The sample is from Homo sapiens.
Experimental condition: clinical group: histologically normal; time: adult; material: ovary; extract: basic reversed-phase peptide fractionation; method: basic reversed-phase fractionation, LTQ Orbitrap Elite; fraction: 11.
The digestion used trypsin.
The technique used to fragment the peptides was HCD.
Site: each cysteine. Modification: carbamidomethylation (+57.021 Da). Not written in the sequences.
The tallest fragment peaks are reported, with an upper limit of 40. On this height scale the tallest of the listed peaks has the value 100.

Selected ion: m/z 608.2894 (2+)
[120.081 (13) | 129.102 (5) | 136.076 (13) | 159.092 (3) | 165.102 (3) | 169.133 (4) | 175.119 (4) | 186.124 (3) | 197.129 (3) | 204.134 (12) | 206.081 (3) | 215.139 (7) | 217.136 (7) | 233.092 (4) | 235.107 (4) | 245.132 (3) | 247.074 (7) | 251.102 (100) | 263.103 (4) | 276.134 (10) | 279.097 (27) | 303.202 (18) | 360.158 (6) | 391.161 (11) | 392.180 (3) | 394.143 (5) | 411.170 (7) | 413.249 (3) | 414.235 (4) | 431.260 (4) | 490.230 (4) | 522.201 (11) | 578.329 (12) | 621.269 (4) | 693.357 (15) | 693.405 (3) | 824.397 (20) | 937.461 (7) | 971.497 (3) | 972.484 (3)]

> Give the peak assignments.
{"204.13": "y2 +GK", "303.20": "y3 +V", "431.26": "y4 +Q", "578.33": "y5 +F", "693.36": "y6 +D", "824.40": "y7 +M", "279.10": "b2 +N(deam)Y", "392.18": "b3 +I", "129.10": "y1-H2O", "186.12": "y2-H2O", "413.25": "y4-H2O", "414.24": "y4-NH3", "251.10": "a2", "217.14": "int. IM-CO", "235.11": "int. DF-CO", "245.13": "int. IM", "247.07": "int. MD", "263.10": "int. DF", "276.13": "int. FQ", "360.16": "int. IMD", "391.16": "int. DFQ", "394.14": "int. MDF", "490.23": "int. DFQV", "522.20": "int. MDFQ", "120.08": "immonium F", "136.08": "immonium Y"}

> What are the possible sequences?
1. N(deam)YIMDFQVGK, 0.99

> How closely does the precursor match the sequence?
The expected m/z is 608.2894, making the error +0.1 ppm.

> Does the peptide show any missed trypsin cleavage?
No missed sites.